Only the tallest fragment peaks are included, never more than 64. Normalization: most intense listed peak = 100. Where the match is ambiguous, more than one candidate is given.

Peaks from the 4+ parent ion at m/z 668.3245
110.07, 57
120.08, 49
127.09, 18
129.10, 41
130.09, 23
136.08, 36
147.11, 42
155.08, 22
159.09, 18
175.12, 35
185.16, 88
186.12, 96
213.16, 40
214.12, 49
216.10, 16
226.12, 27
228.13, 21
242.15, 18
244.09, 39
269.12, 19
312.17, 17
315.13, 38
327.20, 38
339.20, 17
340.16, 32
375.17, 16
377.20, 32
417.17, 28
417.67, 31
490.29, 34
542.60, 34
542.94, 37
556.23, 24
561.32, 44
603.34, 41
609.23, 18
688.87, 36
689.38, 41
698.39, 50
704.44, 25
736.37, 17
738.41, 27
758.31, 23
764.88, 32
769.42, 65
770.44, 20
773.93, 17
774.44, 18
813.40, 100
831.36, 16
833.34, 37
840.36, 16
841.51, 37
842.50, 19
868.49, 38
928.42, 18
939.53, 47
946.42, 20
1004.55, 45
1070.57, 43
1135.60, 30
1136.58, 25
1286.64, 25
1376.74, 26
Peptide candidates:
- NVLLDPQLVPGGGASEMAVAHALTEK with an iron(III) ion in place of three protons (+52.911 Da); the site is not settled: strong, 90%
Species: Mus musculus
Observed mass: 2669.269 Da
Peak identities: 147.11 (y1), 377.20 (y3), 490.29 (y4), 561.32 (y5), 698.39 (y6), 769.42 (y7), 868.49 (y8), 939.53 (y9), 1070.57 (y10), 1286.64 (y12), 736.37 (y15²⁺), 764.88 (y16²⁺), 813.40 (y17²⁺), 542.60 (y17³⁺), 214.12 (b2), 327.20 (b3), 833.34 (b7), 946.42 (b8), 129.10 (y1-H2O), 130.09 (y1-NH3), 928.42 (b8-H2O), 186.12 (a2), 127.09 (int PG-CO), 155.08 (int PG), 185.16 (int VL-CO), 213.16 (int VL), 216.10 (int GAS), 226.12 (int PQ), 242.15 (int QL), 269.12 (int PGGG), 339.20 (int PQL), 340.16 (int PGGGA), 110.07 (imm H), 542.94 (y17³⁺ 13C)

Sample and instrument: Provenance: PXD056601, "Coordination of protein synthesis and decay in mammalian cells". The sample derives from Mus musculus. Digestion was done with trypsin. Acquired on Orbitrap Exploris 480 with HCD.